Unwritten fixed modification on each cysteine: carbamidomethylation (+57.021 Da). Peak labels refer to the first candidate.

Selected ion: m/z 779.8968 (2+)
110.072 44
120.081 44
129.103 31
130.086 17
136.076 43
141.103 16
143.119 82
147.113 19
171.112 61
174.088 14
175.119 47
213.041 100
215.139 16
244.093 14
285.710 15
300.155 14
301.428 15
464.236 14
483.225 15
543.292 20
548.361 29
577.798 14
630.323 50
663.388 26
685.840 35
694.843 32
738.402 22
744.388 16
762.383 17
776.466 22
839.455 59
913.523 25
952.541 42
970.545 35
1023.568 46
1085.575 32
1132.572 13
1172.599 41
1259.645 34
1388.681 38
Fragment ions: 110.072 (H immonium), 120.081 (F immonium), 143.119 (a2), 171.112 (b2), 175.119 (y1), 300.155 (b3), 543.292 (y9(2+)), 548.361 (y4), 577.798 (y10-18(2+)), 630.323 (y11(2+)), 663.388 (y5), 685.840 (y12-18(2+)), 694.843 (y12(2+)), 744.388 (y13(2+)), 776.466 (y6), 913.523 (y7), 952.541 (y8-18), 970.545 (y8), 1085.575 (y9), 1172.599 (y10), 1259.645 (y11), 1388.681 (y12)
Best match: AVESSN[+0.9840]GHLDLFLR
Conf.: very strong
Mods: deamidation on N6 | Monoisotopic mass: 1557.7787 Da | Precursor mass error: +0.2 ppm | Bond coverage: 11 of 13 | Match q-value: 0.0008 | Order not shown by the fragments: L11-L13

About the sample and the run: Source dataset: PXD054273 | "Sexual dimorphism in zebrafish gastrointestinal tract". The specimen is from Danio rerio. Sample details: material: gastrointestinal tract. Protease used: trypsin. Fragmentation was carried out by HCD, with Q Exactive HF as the instrument.